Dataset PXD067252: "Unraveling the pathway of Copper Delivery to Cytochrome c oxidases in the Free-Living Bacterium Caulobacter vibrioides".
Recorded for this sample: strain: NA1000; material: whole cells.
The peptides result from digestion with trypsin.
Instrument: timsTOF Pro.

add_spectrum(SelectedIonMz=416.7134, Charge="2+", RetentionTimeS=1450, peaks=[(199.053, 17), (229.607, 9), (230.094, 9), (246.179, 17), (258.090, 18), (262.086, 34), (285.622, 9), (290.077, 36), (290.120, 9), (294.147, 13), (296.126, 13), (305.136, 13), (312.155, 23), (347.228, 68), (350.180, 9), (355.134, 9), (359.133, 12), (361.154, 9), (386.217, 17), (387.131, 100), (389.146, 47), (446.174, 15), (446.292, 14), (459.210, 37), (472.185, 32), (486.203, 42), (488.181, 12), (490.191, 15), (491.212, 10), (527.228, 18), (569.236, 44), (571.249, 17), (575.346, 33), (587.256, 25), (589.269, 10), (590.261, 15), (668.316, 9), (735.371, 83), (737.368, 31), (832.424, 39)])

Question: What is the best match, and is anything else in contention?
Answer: PC(+57.02)EVTVK
Confidence in the match: 98%

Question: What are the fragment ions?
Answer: 387.131 -> b3; 735.371 -> y6; 347.228 -> y3; 389.146 -> internal C(+57.02)EV; 569.236 -> b5-18; 486.203 -> b4; 832.424 -> prec; 575.346 -> y5; 587.256 -> b5; 258.090 -> b2; 246.179 -> y2; 446.292 -> y4; 359.133 -> a3; 668.316 -> b6-18; 230.094 -> a2

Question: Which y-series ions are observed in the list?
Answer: y2, y3, y4, y5 and y6.